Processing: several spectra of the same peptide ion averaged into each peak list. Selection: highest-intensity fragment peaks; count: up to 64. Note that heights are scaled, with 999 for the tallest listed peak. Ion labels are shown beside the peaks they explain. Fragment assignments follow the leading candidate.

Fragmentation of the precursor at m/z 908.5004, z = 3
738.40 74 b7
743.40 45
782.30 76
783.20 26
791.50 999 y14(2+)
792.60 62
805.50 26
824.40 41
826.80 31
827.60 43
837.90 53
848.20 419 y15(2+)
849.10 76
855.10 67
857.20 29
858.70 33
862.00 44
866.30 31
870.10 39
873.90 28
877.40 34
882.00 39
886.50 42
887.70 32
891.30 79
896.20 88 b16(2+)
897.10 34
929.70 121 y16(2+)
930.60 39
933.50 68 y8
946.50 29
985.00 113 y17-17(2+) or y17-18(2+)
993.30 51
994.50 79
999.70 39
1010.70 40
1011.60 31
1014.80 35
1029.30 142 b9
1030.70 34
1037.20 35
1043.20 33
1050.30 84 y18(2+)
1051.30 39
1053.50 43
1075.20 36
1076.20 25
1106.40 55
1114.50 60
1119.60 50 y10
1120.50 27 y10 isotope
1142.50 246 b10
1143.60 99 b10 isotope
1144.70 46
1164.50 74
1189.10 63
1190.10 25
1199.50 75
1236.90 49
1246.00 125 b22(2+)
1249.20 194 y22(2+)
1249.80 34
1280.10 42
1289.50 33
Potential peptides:
- LIVADLLQYLPHLDSVTQEDLISK (0.99)
Elemental formula: C124H203N29O39 | Bonds covered: 9 of 23 | Residues the ladder does not order: V3-L6, P11-D14, S15-V16, T17-I22, S23-K24

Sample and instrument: The sample originates from Schizosaccharomyces pombe. The experiment used CID for fragmentation. Fragment masses are of low resolution, good to about 0.5 m/z.